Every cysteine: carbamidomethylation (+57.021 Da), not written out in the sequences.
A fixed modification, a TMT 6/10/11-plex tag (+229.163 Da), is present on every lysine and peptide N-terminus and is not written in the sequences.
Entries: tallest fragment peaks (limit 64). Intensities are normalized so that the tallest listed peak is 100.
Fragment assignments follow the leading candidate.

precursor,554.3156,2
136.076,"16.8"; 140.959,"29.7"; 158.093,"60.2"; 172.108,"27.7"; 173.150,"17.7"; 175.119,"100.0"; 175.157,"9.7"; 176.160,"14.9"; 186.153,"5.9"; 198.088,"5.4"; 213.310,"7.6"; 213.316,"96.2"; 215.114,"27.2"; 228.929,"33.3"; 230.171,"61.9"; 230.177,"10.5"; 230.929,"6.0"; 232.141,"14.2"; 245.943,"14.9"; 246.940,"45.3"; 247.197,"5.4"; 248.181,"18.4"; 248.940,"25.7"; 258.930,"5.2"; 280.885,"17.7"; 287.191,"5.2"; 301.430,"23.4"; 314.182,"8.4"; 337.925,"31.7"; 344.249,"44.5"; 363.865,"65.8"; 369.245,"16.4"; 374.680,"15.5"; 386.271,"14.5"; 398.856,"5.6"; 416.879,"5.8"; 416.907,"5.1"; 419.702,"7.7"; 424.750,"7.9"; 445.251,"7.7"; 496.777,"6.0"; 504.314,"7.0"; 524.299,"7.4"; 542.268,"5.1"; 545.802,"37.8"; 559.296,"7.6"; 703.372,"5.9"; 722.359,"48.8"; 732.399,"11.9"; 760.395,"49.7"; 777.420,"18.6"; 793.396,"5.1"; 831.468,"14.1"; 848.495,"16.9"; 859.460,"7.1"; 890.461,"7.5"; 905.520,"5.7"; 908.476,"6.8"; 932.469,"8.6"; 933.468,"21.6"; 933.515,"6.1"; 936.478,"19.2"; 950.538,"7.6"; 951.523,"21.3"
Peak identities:
175.119  y1
232.141  y2
445.251  y5
559.296  y6
722.359  y7
386.271  b1
777.420  b5
933.515  b7
158.093  y1-17
215.114  y2-17
314.182  y3-17
542.268  y6-17
703.372  b4-17
760.395  b5-17
859.460  b6-17
905.520  a7
545.802  parent-17^2+
136.076  Imm-Y
230.171  intact tag
Candidate peptides:
1) RYNGGVGR (99%)
Modifications: only the fixed ones
Theoretical neutral mass: 1106.6148 Da
Error: +1.7 ppm
Intensity explained: 39%
Bonds covered: 6 of 7
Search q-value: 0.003

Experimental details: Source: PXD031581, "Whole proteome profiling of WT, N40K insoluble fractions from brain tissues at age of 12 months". The specimen is from Mus musculus. Sample conditions: run type: fraction series; material: hippocampus; time: 12 months of age; extract: RIPA-insoluble fraction (8 M urea, 2% SDS); tmt mix: wild type and N40K transgenic; fraction: 34. Enzyme: trypsin. Mass spectrometer: Q Exactive HF. Fragmentation method: HCD.